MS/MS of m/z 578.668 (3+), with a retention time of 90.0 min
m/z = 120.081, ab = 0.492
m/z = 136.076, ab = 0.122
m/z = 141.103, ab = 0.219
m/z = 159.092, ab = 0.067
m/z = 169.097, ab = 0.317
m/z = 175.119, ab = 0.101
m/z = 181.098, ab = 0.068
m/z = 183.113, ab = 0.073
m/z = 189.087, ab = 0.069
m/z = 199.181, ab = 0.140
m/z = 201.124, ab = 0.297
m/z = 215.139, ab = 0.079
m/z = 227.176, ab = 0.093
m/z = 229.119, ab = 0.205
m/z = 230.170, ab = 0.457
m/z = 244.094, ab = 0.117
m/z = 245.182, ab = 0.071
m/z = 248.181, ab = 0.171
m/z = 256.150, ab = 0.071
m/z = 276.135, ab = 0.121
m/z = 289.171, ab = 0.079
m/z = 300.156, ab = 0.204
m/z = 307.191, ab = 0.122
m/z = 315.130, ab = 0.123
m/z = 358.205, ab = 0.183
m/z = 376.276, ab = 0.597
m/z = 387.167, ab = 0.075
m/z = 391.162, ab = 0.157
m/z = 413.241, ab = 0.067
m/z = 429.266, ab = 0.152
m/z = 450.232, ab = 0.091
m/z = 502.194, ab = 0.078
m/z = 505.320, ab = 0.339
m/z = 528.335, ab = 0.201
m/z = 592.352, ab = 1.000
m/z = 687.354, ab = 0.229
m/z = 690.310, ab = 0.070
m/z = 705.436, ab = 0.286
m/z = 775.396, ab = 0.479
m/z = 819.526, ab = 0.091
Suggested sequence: VEFQDALLLLSEK(tmt), 99%
Molecular formula: C77[13C]4H133N16[15N]O24
Monoisotopic mass: 1732.9814 Da
Intensity explained: 60%
Backbone bonds with an ion: 6 of 12
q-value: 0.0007
From protein: Heat shock protein 60A (Hsp60A, O02649)
Protein positions: 233-245
Taxon: Drosophila melanogaster
Observed mass: 1732.982 Da
Residues the ladder does not order: V1-E2, F3-A6
Annotated peaks: 120.081 (Imm-F) | 199.181 (internal-LL-CO) | 201.124 (a2) | 227.176 (internal-LL) | 229.119 (b2) | 230.170 (intact tag) | 244.094 (internal-QD) | 276.135 (internal-FQ) | 300.156 (internal-DAL) | 315.130 (internal-QDA) | 376.276 (y1) | 391.162 (internal-FQD) | 413.241 (internal-DALL) | 505.320 (y2) | 592.352 (y3) | 690.310 (b6) | 705.436 (y4)

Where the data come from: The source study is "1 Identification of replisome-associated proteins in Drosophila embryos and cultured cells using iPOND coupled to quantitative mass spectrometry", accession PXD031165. The sample originates from Drosophila melanogaster. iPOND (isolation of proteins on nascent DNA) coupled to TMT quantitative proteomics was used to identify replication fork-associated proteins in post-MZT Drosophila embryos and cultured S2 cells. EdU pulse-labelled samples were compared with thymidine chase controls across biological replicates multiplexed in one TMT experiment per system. Recorded for this sample: extract: iPOND streptavidin pull-down of EdU-labelled nascent chromatin; multiplexed conditions: EdU pulse and thymidine chase replicates. The proteins had been digested by trypsin. The data were collected using HCD fragmentation.